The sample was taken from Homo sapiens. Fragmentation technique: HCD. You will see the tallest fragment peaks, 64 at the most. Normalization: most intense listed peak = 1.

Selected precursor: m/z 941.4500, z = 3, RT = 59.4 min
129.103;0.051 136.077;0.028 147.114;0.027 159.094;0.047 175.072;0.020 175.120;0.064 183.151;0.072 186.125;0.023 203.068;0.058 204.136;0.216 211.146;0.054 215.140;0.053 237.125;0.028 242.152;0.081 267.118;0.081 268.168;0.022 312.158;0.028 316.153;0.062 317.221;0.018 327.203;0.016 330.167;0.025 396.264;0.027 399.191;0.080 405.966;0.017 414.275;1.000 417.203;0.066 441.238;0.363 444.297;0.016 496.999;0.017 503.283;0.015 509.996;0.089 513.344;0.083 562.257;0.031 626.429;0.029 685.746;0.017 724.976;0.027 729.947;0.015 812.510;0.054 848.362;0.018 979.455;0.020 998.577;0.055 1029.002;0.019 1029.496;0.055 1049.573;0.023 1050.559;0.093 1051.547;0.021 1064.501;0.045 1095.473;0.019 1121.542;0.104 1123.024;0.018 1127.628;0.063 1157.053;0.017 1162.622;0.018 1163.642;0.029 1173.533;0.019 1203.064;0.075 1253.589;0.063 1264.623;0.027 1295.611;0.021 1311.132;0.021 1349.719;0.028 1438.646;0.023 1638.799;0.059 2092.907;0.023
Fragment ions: 147.114 is y1, 204.136 is y2, 317.221 is y3, 414.275 is y4, 513.344 is y5, 626.429 is y6, 812.510 is y7, 998.577 is y9, 1127.628 is y10, 1638.799 is y14, 1311.132 is y22^2+, 848.362 is b14^2+, 129.103 is y1-H2O, 186.125 is y2-H2O, 396.264 is y4-H2O, 183.151 is internal PI-CO, 211.146 is internal PI, 268.168 is internal PIG, 136.077 is immonium Y, 159.094 is immonium W
Hits:
1. NSKEEDPPRMYC(+57.02)STEGEWLVPIGK	0.90
PTMs: carbamidomethylation on C12
Molecular formula: C122H188N32O41S2
Monoisotopic mass: 2821.3051 Da
Precursor error: +8.2 ppm
Explained intensity: 49%
Bonds covered: 11 of 23
Species: Homo sapiens
Measured neutral mass: 2821.328 Da
Order not shown by the fragments: N1-S2, K3-M10, Y11-T14, G16-E17